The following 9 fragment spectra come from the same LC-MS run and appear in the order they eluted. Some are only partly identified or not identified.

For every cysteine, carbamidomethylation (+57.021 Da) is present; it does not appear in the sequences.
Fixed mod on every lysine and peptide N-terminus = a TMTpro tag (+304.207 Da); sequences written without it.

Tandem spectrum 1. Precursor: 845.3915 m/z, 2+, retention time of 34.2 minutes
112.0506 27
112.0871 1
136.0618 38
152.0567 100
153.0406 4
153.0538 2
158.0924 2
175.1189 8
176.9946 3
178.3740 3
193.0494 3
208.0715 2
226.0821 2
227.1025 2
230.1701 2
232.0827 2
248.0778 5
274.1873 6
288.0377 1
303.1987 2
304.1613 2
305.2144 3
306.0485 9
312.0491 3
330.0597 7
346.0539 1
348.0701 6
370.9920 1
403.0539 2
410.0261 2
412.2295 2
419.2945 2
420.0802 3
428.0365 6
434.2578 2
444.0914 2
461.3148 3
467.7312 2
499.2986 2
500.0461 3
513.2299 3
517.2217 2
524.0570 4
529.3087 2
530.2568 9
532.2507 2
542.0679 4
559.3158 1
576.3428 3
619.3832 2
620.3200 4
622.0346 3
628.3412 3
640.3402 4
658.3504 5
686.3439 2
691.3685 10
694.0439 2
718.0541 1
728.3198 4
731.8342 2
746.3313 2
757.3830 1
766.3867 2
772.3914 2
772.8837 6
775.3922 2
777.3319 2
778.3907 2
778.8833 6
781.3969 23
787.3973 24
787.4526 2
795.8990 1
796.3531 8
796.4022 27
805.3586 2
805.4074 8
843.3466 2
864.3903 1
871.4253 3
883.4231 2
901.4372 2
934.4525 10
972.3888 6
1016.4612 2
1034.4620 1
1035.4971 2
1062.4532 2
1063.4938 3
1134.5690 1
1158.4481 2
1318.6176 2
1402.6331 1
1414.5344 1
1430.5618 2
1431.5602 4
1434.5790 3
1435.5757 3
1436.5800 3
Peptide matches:
  RDDQDEVSS[Phospho]VR (65%)
  RDDQDEVS[Phospho]SVR (35%)
The fragments leave the site open.
Interpreted peaks (top candidate): y1 175.1189, y2 274.1873, b1 461.3148, b2 576.3428, b3 691.3685, b5 934.4525, b5++ 467.7312, b6 1063.4938, b6++ 532.2507, y1-NH3 158.0924, y5-H3PO4 529.3087, y6-H3PO4 658.3504, y8-H3PO4 901.4372, y9-H3PO4 1016.4612, b2-NH3 559.3158, b9-H3PO4 1318.6176, a6 1035.4971, prec-H3PO4++ 796.4022, immonium R-NH3 112.0871, cleaved tag 305.2144

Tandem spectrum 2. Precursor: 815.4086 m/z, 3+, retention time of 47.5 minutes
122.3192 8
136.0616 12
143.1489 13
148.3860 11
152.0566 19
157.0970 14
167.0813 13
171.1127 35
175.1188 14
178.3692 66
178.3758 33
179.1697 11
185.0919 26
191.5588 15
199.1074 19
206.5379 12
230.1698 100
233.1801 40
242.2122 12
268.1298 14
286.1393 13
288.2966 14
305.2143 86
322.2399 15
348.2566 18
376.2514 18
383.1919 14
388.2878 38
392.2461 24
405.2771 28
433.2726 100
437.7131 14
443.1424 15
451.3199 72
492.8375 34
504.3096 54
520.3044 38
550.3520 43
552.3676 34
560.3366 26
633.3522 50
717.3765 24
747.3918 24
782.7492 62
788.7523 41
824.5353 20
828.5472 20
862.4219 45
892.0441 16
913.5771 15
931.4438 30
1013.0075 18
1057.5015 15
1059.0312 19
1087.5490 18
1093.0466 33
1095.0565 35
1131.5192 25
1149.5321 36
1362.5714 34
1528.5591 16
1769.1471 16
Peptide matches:
  QAENDS[Phospho]SNDDKTK (70%)
  QAENDSS[Phospho]NDDKTK (30%)
The fragments leave the site open.
Interpreted peaks (top candidate): y1 451.3199, y2 552.3676, y3++ 492.8375, y4++ 550.3520, b1 433.2726, b2 504.3096, b3 633.3522, b4 747.3918, b5 862.4219, b6-H3PO4 931.4438, b10-H3PO4 1362.5714, a1 405.2771, prec-H3PO4+++ 782.7492, cleaved tag 305.2143

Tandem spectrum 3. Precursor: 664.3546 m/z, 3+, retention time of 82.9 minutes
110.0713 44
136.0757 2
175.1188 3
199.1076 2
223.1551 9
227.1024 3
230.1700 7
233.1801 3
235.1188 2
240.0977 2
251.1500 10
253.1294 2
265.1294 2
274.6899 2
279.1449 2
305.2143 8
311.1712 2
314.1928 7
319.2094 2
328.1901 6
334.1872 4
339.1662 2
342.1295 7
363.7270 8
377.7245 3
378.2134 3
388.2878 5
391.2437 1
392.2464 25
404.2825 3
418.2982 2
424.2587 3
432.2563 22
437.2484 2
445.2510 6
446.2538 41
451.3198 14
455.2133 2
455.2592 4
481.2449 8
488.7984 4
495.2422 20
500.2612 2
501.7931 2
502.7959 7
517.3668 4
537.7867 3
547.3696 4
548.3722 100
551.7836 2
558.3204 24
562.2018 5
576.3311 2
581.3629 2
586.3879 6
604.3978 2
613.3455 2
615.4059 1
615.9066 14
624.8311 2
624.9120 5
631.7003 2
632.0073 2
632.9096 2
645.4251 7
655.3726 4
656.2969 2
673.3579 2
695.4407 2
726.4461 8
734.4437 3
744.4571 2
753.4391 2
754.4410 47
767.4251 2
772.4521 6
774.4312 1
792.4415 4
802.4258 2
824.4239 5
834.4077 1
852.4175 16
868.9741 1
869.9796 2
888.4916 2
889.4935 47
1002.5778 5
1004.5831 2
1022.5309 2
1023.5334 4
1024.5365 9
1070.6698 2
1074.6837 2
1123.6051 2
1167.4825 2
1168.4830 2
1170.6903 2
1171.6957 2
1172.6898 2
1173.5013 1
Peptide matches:
  SPS[Phospho]PVHLPEDPK (98%)
Molecular formula: C74[13C]14H142N17[15N]4O28P
Calculated mass: 1990.0422 Da
Interpreted peaks: y1 451.3198, y2 548.3722, y2++ 274.6899, y4 792.4415, y5 889.4935, y5++ 445.2510, y6 1002.5778, y6++ 501.7931, b1 392.2464, b3 656.2969, b5 852.4175, b6++ 495.2422, b7++ 551.7836, y4-H2O 774.4312, b3-H3PO4 558.3204, b4-H3PO4 655.3726, b5-H3PO4 754.4410, b5-H2O 834.4077, b6-H3PO4++ 446.2538, b7-H3PO4 1004.5831, b7-H3PO4++ 502.7959, b10-H3PO4++ 673.3579, a5 824.4239, prec-H3PO4+++ 631.7003, internal-PE-CO 199.1076, internal-HL-CO 223.1551, internal-PE 227.1024, internal-HL 251.1500, internal-PVH 334.1872, internal-PED 342.1295, internal-LPED 455.2133, immonium H 110.0713, cleaved tag 305.2143

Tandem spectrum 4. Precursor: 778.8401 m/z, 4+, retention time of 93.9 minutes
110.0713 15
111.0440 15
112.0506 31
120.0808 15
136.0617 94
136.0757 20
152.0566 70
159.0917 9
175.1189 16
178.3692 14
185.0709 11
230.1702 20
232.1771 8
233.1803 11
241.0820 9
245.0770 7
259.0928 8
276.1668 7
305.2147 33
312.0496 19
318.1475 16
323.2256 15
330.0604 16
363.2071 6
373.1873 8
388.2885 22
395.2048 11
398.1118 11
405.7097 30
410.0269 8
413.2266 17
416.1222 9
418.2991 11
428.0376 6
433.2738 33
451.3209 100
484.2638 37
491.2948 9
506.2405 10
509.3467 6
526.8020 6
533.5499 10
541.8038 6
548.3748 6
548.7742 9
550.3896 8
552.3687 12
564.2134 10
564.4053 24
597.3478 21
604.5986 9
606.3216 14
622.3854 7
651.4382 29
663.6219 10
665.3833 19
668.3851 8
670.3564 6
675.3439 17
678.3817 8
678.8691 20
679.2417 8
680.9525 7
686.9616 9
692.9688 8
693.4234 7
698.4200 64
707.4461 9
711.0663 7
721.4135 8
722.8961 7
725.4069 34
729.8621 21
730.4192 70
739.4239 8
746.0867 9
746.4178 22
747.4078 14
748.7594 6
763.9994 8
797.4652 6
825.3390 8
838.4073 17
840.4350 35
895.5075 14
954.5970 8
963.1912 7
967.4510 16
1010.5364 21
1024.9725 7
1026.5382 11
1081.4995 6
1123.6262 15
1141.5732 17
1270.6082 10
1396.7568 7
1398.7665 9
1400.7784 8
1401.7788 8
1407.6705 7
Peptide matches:
  WDS[Phospho]YENFNQHHEDSVDGALAHTR (98%)
Molecular formula: C125[13C]7H188N37[15N]2O47P
Calculated mass: 3111.3433 Da
Interpreted peaks: y1 175.1189, y2 276.1668, y3 413.2266, y4 484.2638, y5 597.3478, y6 668.3851, y7 725.4069, y7++ 363.2071, y8 840.4350, y10 1026.5382, y12 1270.6082, y13 1407.6705, y17++ 967.4510, b1 491.2948, b2 606.3216, b3-H3PO4 675.3439, b4-H3PO4 838.4073, b6-H3PO4 1081.4995, immonium H 110.0713, immonium F 120.0808, immonium Y 136.0757, immonium W 159.0917, cleaved tag 305.2147

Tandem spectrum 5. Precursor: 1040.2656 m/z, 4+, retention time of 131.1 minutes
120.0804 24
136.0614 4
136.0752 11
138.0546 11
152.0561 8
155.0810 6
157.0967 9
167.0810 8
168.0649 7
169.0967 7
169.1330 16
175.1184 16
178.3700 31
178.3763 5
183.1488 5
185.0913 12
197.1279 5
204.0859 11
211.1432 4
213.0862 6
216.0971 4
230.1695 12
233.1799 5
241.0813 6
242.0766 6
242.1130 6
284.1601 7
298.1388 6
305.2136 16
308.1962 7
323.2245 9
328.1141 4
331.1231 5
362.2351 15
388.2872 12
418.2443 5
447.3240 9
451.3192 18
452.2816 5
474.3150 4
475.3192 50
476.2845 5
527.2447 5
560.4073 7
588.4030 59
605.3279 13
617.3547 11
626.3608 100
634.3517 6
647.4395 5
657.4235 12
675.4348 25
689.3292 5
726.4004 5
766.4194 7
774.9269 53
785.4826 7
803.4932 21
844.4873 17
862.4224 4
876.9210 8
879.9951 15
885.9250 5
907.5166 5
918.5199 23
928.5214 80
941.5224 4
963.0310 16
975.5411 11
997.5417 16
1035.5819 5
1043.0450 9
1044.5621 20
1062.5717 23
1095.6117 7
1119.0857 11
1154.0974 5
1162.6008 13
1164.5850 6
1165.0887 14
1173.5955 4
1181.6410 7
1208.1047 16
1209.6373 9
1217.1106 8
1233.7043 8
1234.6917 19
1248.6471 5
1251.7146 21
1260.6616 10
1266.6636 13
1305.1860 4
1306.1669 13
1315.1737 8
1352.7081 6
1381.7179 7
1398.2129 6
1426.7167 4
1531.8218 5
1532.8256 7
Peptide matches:
  GLLSQNGSFGPSPVSGGECS[Phospho]PPLPAEPPGRPLSATLSR (95%)
Molecular formula: C171[13C]7H287N48[15N]2O60PS
Calculated mass: 4157.0577 Da
Interpreted peaks: y1 175.1184, y4 476.2845, y6 634.3517, y8 844.4873, y12 1251.7146, y12++ 626.3608, y14++ 726.4004, y15++ 774.9269, y17++ 879.9951, y18++ 928.5214, b1 362.2351, b2 475.3192, b3 588.4030, b4 675.4348, b5 803.4932, y12-H2O 1233.7043, y12-NH3 1234.6917, y12-H2O++ 617.3547, y15-NH3 1531.8218, y15-NH3++ 766.4194, y19-H3PO4++ 963.0310, y20-H3PO4++ 1043.0450, y23-H3PO4++ 1164.5850, y24-H3PO4++ 1208.1047, y26-H3PO4++ 1306.1669, y28-H3PO4++ 1398.2129, y29-H3PO4++ 1426.7167, b4-H2O 657.4235, b5-H2O 785.4826, b8-NH3 1044.5621, b10-NH3 1248.6471, a2 447.3240, a3 560.4073, a4 647.4395, internal-GP 155.0810, internal-PS-CO 157.0967, internal-PS-H2O 167.0810, internal-PA 169.0967, internal-PV-CO 169.1330, internal-PL-CO 183.1488, internal-PS 185.0913, internal-PV 197.1279, internal-PL 211.1432, internal-SQ 216.0971, internal-GPS 242.1130, internal-SPV 284.1601, internal-PAE 298.1388, internal-PPL 308.1962, internal-SGGE 331.1231, internal-PVSGGE 527.2447, internal-PPLPAE 605.3279, immonium F 120.0804, cleaved tag 305.2136, y23-H3PO4++ isotope 1165.0887, y15-NH3 isotope 1532.8256

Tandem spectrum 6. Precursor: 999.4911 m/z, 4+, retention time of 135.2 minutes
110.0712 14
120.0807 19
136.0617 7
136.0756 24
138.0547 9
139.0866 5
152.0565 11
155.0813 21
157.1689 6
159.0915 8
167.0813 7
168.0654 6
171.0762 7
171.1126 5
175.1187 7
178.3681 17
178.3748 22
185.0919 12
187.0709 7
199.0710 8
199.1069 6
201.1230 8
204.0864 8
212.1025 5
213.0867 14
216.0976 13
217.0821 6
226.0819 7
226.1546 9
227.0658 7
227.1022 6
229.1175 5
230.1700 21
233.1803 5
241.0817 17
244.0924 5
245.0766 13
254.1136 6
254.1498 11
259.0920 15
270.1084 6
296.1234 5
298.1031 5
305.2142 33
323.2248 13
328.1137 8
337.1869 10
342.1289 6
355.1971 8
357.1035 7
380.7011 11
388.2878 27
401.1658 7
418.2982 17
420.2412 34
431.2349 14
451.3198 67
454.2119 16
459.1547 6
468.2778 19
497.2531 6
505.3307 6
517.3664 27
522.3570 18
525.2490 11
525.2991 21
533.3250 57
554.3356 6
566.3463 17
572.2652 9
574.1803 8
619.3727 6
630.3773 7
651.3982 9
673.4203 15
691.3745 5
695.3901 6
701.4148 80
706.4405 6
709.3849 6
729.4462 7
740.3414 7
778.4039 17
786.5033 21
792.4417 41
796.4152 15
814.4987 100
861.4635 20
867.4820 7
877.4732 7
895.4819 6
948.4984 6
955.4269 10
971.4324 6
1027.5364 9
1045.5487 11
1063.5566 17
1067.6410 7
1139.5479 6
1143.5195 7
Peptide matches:
  DLPAIPGVTSPTSDEPPMQASQSQLPSS[Phospho]PEDK (85%)
Molecular formula: C156[13C]14H275N38[15N]4O63PS
Calculated mass: 3993.9416 Da
Interpreted peaks: y1 451.3198, y2 566.3463, y3 695.3901, y4 792.4417, y7 1143.5195, y7++ 572.2652, b1 420.2412, b2 533.3250, b3 630.3773, b4 701.4148, b5 814.4987, b8 1067.6410, y5-H3PO4 861.4635, y5-H3PO4++ 431.2349, y6-H3PO4 948.4984, y7-H3PO4 1045.5487, a2 505.3307, a4 673.4203, a5 786.5033, internal-PGV 254.1498, internal-DEP 342.1289, internal-PGVT 355.1971, internal-PTSD 401.1658, internal-PPMQ 454.2119, internal-PPMQA 525.2490, cleaved tag 305.2142

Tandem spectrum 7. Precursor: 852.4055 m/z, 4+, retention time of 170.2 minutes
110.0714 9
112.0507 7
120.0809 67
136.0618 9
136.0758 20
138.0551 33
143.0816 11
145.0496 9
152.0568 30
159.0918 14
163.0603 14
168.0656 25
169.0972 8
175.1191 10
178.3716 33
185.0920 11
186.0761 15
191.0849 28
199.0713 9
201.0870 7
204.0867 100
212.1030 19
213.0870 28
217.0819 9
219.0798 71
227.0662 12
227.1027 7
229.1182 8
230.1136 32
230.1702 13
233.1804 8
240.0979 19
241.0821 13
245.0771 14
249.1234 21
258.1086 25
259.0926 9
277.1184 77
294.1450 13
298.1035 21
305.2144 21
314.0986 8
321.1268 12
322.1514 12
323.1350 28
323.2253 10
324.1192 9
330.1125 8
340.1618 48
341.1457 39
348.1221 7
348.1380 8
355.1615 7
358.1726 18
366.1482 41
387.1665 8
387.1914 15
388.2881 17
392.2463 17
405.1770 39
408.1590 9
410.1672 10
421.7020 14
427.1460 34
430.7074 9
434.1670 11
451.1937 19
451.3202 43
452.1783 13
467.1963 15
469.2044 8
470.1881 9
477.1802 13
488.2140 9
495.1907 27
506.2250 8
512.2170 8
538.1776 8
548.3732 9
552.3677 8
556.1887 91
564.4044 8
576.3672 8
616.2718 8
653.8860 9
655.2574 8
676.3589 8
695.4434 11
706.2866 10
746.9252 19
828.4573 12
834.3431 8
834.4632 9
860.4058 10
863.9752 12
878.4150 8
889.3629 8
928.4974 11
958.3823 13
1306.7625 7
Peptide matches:
  SS[Phospho]SQDSLDESMEAYWTELENIKR (55%)
  SSS[Phospho]QDSLDESMEAYWTELENIKR (35%)
The fragments leave the site open.
Interpreted peaks (top candidate): y1 175.1191, y8 1306.7625, y8++ 653.8860, y9++ 746.9252, y10++ 828.4573, y11++ 863.9752, y12++ 928.4974, b1 392.2463, b5 889.3629, b4-H3PO4 676.3589, b6-H2O 958.3823, immonium Y 136.0758, immonium W 159.0918, cleaved tag 305.2144

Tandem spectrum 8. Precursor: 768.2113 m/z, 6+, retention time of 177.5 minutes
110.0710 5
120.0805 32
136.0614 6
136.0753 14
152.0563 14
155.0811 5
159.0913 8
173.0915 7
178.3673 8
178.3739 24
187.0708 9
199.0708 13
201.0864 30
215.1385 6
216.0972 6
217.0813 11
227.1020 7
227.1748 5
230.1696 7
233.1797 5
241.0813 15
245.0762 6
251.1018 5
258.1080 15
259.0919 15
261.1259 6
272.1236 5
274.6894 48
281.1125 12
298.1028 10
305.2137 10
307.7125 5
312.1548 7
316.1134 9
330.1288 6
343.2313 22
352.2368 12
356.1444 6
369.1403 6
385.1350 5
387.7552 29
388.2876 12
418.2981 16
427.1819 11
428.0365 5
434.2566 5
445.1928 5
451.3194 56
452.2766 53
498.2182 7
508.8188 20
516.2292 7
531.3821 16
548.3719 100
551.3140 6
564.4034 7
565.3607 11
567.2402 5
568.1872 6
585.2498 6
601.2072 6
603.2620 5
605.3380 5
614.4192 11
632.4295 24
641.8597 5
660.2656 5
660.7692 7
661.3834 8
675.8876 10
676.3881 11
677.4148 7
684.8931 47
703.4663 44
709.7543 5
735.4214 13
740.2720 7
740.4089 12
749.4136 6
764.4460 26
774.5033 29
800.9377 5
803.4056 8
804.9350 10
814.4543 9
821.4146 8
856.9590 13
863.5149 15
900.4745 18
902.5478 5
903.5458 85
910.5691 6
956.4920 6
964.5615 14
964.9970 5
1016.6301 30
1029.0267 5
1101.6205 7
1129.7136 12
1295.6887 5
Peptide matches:
  LLTAAELLLDY[Phospho]DTGSEEAEEGAESSQEPVAHTVSEPK (55%)
  LLTAAELLLDYDTGS[Phospho]EEAEEGAESSQEPVAHTVSEPK (30%)
  LLTAAELLLDYDT[Phospho]GSEEAEEGAESSQEPVAHTVSEPK (15%)
The fragments leave the site open.
Interpreted peaks (top candidate): y1 451.3194, y2 548.3719, y2++ 274.6894, y3 677.4148, y4 764.4460, y5 863.5149, y6 964.5615, y7 1101.6205, y7++ 551.3140, y10++ 684.8931, y11++ 749.4136, y13++ 856.9590, y14++ 900.4745, y15++ 964.9970, y17++ 1029.0267, b1 418.2981, b2 531.3821, b3 632.4295, b4 703.4663, b5 774.5033, b6 903.5458, b7 1016.6301, b8 1129.7136, y10-H2O++ 675.8876, y11-H2O++ 740.4089, y12-NH3++ 804.9350, y15-NH3++ 956.4920, b3-H2O 614.4192, internal-TA-H2O 155.0811, internal-TA 173.0915, internal-EG 187.0708, internal-DT-H2O 199.0708, internal-AE 201.0864, internal-LT 215.1385, internal-SQ 216.0972, internal-DT 217.0813, internal-EP 227.1020, internal-LL 227.1748, internal-EE-H2O 241.0813, internal-QE 258.1080, internal-EE 259.0919, internal-AAE 272.1236, internal-EEG-H2O 298.1028, internal-EEG 316.1134, internal-EEA 330.1288, internal-PVAHTV 605.3380, immonium H 110.0710, immonium Y 136.0753, cleaved tag 305.2137, y10-H2O++ isotope 676.3881

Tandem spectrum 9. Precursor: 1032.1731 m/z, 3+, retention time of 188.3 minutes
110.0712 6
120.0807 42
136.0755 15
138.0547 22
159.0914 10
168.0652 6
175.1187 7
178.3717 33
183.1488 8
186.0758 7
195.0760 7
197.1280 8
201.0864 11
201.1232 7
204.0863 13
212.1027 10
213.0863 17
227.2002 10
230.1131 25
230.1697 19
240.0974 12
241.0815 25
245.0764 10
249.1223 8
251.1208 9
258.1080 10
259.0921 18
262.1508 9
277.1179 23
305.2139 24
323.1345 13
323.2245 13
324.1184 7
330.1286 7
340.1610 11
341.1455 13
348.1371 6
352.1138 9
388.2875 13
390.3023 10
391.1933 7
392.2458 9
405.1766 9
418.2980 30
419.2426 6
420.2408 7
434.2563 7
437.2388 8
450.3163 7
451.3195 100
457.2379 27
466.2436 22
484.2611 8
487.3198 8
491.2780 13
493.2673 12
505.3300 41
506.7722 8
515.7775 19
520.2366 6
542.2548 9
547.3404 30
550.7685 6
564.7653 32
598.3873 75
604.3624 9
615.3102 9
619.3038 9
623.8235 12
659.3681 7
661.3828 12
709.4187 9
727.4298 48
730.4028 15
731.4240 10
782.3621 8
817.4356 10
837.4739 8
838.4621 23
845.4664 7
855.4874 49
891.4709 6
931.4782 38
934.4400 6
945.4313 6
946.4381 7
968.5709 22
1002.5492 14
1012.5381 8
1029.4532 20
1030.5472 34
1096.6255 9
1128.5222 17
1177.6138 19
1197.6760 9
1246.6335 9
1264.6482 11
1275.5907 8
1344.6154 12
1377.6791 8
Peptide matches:
  IEGGS[Phospho]SNVFSMFEQTQIQEFK (70%)
  IEGGSS[Phospho]NVFSMFEQTQIQEFK (30%)
The fragments leave the site open.
Interpreted peaks (top candidate): y1 451.3195, y2 598.3873, y3 727.4298, y4 855.4874, y5 968.5709, y6 1096.6255, y7 1197.6760, b1 418.2980, b2 547.3404, b3 604.3624, b4 661.3828, b7 1029.4532, b8 1128.5222, b9 1275.5907, y3-H2O 709.4187, y4-H2O 837.4739, y4-NH3 838.4621, y4-H2O++ 419.2426, b5-H3PO4 730.4028, b6-H3PO4 817.4356, b7-H3PO4 931.4782, b8-H3PO4 1030.5472, b9-H3PO4 1177.6138, b10-H3PO4 1264.6482, b10-H2O 1344.6154, a1 390.3023, internal-QT-H2O 212.1027, internal-QT 230.1131, internal-EQ-H2O 240.0974, internal-FE-CO 249.1223, internal-EQ 258.1080, internal-FE 277.1179, internal-FEQ 405.1766, immonium F 120.0807, cleaved tag 305.2139

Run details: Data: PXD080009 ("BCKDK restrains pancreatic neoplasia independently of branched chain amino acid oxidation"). Organism of origin: Mus musculus. The sample: material: pancreas tissue; extract: phosphopeptide enrichment (Fe-NTA). Enzyme used for proteolysis: trypsin. Fragment spectra were generated by HCD and measured on Orbitrap Fusion Lumos.